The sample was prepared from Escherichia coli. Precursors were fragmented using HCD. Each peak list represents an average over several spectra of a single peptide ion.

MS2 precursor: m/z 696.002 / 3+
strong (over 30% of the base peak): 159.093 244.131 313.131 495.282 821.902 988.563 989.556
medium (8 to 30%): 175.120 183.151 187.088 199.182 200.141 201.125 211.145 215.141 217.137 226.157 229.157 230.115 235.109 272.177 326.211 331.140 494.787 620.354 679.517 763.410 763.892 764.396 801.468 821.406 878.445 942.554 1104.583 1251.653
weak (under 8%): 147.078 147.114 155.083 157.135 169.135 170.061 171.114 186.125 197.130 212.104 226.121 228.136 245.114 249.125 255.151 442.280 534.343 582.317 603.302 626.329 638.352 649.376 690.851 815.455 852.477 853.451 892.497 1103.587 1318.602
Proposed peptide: GSWLDFEFDPKDN[Deamidated]LFVR (confident, 99%)
Modifications: deamidation on N13
Bond coverage: 11 of 16
Protein match: DNA-directed RNA polymerase subunit beta (rpoB, P0A8V2)
Ions assigned:
159.093: imm. W
989.556: y8
495.282: y8^2
313.131: b3-H2O
244.131: int(KD)
821.902: y13^2
764.396: y6
878.445: y14^2
175.120: y1
331.140: b3
1104.583: y9
1251.653: y10
226.157: int(PK)
534.343: y4
649.376: y5
626.329: y10^2
892.497: y7
690.851: y11^2